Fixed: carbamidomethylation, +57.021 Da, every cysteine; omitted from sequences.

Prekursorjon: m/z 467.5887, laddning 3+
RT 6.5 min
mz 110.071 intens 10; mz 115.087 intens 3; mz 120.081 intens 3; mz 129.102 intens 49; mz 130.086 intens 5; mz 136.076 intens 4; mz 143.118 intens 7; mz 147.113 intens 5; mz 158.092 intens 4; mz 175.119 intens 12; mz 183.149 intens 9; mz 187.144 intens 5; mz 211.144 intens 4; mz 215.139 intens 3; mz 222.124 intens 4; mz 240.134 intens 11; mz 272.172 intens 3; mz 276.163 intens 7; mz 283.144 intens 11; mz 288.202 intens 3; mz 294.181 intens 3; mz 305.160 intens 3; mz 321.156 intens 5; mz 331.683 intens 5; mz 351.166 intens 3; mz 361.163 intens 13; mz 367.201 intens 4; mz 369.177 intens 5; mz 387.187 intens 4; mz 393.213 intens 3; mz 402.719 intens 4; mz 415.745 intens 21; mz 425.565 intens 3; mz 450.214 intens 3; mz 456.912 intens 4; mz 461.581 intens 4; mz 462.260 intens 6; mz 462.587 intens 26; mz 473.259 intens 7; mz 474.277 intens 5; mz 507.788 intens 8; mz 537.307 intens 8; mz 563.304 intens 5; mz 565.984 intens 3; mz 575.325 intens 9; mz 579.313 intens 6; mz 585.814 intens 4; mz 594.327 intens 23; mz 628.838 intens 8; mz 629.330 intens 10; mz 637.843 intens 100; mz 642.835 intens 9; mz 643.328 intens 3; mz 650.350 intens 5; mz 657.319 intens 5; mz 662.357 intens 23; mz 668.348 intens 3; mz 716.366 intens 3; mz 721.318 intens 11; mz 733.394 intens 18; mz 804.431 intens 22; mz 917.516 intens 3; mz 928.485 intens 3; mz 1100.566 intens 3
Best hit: EKEPIAASTNRGK
Confidence: 0.99
Also possible: none close
Modifications: none | Calculated mass: 1399.7419 Da | Precursor error: +1.7 ppm | Source protein: Spectrin alpha chain, non-erythrocytic 1 (SPTAN1, Q13813) | Stretches of unproven order: E1-E3, N10-G12
Peaks accounted for:
* 129.102 = y1-H2O
* 130.086 = y1-NH3
* 147.113 = y1
* 240.134 = b2-H2O
* 331.683 = y6 2+
* 367.201 = y7 2+
* 369.177 = b3-H2O
* 387.187 = b3
* 402.719 = y8 2+
* 461.581 = precursor-H2O 3+
* 474.277 = y4
* 507.788 = y10 2+
* 563.304 = y11-H2O 2+
* 575.325 = y5
* 579.313 = b5-H2O
* 650.350 = b6-H2O
* 662.357 = y6
* 716.366 = y7-NH3
* 733.394 = y7
* 804.431 = y8
* 917.516 = y9

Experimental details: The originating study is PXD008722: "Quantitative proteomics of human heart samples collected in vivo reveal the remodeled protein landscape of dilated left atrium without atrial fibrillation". The analysed material came from Homo sapiens. Sample details: material: right atrium biopsy; clinical group: mitral valve regurgitation; fraction: 8. The protein sample was treated with trypsin for digestion. Acquisition: HCD on Q Exactive.